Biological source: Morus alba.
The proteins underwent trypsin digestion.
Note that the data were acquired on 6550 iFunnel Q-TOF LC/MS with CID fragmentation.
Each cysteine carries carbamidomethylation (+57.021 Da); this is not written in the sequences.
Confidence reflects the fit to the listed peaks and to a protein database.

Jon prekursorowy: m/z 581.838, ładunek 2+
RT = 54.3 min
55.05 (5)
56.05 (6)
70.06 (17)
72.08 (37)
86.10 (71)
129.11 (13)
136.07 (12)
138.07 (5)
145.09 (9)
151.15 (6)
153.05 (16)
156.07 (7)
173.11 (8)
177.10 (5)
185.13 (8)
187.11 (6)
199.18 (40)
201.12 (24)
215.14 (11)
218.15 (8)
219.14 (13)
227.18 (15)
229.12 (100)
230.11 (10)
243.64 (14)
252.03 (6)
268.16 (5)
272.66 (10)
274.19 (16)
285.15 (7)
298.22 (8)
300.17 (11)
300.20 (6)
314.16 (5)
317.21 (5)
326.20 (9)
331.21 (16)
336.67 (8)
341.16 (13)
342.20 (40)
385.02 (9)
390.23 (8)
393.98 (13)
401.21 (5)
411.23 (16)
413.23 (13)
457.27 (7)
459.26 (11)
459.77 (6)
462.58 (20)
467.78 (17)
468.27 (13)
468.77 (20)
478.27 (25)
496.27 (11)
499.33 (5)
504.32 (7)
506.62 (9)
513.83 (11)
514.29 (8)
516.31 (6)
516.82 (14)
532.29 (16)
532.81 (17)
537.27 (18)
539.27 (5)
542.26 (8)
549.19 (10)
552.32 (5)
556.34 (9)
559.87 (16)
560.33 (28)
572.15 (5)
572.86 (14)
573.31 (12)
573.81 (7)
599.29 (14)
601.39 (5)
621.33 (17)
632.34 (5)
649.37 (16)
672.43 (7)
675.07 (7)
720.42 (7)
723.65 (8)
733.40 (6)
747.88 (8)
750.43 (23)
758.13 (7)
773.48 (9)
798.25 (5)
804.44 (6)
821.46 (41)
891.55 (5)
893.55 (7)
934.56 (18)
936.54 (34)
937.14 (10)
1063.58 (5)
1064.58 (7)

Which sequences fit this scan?
VELATK(+43.01)FGVR
Probability correct: 90%
Runners-up: -

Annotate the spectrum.
imm. V	72.08
imm. L/I	86.10
int LA	185.13
a2	201.12
b2	229.12
y2	274.19
y3	331.21
b3	342.20
y7^2	411.23
b4	413.23
int LATK(+43.01)	457.27
y8-NH3^2	459.26
y4	478.27
b5-H2O	496.27
b5	514.29
y9^2	532.29
prec-NH3^2	573.31
y5-NH3	632.34
y5	649.37
y6-NH3	733.40
y6	750.43
y7-NH3	804.44
y7	821.46
y8	934.56
y9	1063.58
y9+i	1064.58

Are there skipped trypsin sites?
No site was missed.

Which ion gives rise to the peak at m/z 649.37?
mz=649.37; ion=y5; description=the last 5 residues (KFGVR), charge 1+